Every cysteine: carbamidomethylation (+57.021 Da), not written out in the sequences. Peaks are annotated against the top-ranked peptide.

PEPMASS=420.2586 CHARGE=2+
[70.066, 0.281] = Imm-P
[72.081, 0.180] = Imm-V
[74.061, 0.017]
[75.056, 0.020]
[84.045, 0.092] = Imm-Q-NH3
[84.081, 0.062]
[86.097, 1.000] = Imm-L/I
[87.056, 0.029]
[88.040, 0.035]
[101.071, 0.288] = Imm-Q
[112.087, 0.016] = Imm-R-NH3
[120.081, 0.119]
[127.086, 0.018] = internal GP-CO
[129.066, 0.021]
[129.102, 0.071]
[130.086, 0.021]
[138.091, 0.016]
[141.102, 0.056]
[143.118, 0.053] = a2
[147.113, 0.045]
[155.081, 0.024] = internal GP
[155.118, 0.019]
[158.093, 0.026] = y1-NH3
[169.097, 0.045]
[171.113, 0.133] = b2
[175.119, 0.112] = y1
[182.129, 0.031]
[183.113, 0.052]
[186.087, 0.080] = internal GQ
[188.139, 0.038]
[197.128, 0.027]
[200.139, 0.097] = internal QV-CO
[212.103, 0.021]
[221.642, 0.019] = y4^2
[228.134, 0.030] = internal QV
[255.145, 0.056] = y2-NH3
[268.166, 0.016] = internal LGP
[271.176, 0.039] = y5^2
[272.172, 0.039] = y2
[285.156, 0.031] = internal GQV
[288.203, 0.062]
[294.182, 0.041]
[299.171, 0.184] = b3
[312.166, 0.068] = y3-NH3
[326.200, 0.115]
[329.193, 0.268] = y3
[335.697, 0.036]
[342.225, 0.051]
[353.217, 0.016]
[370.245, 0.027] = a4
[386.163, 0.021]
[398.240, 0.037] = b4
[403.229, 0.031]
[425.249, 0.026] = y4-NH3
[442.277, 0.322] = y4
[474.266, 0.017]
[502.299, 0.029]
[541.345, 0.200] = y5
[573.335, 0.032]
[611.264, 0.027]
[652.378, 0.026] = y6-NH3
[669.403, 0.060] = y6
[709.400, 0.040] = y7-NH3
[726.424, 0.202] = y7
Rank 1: LGQVLGPR
Chance of being right: 0.99
Other contenders: none close
Chemical formula: C37H66N12O10
Monoisotopic mass: 838.5025 Da
Error: +0.2 ppm
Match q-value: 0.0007
Stretches of unproven order: none

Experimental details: Proteolytic enzyme: trypsin. Method used for fragmentation: HCD.